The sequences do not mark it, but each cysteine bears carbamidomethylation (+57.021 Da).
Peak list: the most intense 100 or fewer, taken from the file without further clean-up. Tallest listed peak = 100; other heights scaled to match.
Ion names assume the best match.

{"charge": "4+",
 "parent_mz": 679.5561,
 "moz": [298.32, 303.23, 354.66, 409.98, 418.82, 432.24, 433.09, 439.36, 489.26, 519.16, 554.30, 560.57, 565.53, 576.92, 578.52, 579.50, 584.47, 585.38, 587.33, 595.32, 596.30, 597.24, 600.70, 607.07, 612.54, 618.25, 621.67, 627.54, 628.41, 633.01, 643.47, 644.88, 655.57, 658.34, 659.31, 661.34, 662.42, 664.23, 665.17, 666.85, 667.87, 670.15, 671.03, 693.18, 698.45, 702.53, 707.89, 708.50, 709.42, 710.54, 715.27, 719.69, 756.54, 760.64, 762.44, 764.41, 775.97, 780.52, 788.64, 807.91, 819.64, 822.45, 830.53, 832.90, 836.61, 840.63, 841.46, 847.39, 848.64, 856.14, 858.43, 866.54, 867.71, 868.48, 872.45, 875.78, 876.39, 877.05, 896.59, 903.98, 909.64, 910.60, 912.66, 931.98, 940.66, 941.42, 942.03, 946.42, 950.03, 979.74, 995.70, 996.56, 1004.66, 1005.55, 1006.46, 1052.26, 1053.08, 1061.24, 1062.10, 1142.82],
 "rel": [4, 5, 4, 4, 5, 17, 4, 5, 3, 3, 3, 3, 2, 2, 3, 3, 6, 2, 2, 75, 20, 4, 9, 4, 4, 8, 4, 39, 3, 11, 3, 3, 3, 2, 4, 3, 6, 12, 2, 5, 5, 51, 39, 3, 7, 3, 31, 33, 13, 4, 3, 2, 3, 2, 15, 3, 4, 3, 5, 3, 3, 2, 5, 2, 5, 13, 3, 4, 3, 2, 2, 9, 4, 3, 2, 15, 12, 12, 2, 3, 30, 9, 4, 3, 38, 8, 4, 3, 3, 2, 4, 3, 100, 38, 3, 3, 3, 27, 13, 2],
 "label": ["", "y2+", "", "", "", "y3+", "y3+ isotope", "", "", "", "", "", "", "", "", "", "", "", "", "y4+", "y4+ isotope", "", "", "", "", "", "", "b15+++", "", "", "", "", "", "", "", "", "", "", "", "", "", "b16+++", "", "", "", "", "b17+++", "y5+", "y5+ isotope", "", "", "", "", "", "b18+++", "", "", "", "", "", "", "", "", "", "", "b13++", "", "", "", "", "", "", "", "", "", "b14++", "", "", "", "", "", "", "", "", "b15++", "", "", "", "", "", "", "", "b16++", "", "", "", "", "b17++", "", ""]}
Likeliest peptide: LDKEEYNDEEREEAEQIYEQR (confidence 0.99)
Mods: none
Elemental formula: C113H171N31O47
Monoisotopic mass: 2714.1944 Da
Intensity explained: 53%
Cleavages seen: 7 of 20
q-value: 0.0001
Measured neutral mass: 2714.195 Da

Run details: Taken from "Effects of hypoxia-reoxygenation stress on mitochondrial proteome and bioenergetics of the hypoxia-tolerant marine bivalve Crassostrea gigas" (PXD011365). Species of origin: Magallana gigas. Conditions of this sample: material: gill mitochondria; extract: phosphoprotein-enriched mitochondrial proteins. The digesting enzyme was trypsin. Fragment m/z values are accurate only to about 0.5.